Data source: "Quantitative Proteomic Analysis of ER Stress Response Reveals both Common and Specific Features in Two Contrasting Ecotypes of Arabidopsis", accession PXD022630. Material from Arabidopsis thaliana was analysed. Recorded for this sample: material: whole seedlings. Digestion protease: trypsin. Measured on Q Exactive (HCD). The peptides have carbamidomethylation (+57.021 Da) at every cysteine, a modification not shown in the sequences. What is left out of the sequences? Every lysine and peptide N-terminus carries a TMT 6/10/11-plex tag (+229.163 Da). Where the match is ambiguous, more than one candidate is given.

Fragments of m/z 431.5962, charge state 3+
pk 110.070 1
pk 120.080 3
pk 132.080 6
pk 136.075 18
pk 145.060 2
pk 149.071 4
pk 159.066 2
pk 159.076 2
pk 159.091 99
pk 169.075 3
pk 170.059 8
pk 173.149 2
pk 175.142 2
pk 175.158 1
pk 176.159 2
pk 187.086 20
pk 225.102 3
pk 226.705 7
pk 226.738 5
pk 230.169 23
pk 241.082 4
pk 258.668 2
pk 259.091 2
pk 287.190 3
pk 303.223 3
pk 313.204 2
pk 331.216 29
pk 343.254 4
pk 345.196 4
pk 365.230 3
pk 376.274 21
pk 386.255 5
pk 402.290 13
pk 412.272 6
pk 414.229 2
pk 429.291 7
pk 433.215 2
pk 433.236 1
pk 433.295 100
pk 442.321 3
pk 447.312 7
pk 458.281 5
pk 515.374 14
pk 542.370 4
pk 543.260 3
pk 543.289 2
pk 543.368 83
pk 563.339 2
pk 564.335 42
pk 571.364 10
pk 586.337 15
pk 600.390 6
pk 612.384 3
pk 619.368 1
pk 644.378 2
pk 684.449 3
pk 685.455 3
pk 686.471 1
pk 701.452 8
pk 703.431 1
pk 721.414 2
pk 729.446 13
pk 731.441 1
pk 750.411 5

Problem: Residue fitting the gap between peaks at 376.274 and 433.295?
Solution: The separation is 57.021, consistent with glycine (G) at residue mass 57.021.

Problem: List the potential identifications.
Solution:
#1 TVIWMGK [0.98]

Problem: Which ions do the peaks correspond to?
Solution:
159.091	imm. W
230.169	tag ion
303.223	a1
331.216	b1
376.274	y1
402.290	a2
412.272	b2-H2O
433.295	y2
515.374	a3
543.368	b3
564.335	y3
701.452	a4
729.446	b4
750.411	y4